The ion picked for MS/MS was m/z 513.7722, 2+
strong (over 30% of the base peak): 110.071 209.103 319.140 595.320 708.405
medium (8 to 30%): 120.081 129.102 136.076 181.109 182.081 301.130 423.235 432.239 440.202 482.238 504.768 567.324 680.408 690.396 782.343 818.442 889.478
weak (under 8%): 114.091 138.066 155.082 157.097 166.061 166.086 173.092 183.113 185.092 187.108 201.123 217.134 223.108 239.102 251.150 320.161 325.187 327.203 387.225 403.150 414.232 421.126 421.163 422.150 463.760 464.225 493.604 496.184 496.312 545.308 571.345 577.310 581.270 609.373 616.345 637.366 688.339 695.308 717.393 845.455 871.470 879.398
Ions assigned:
  182.08 y1 +Y
  319.14 y2 +H
  545.31 y4 +LL
  616.35 y5 +A
  717.39 y6 +T
  818.44 y7 +T
  889.48 y8 +A
  209.10 b2 +HA
  482.24 b5 +TTA
  595.32 b6 +L
  708.41 b7 +L
  845.46 b8 +H
  423.24 b8^2
  301.13 y2-H2O
  871.47 y8-H2O
  464.23 b5-H2O
  577.31 b6-H2O
  690.40 b7-H2O
  414.23 b8-H2O^2
  181.11 a2
  567.32 a6
  680.41 a7
  504.77 parent-H2O^2
  155.08 internal AT-H2O
  173.09 internal AT
  251.15 internal LH
  387.23 internal TTAL
  110.07 immonium H
  136.08 immonium Y
Ranking:
#1 HATTALLHY (confidence 99%)
Modifications: none
Monoisotopic mass: 1025.5294 Da
Source protein: Mediator of RNA polymerase II transcription subunit 27 (MED27, Q6P2C8)
Taxon: Homo sapiens

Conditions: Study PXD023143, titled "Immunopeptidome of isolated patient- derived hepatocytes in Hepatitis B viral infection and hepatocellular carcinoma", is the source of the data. This one is from Homo sapiens. Experimental condition: extract: HLA-I bound peptides (immunoprecipitation). No protease was used to prepare these peptides. Fragmentation: HCD; instrument: Orbitrap Fusion Lumos.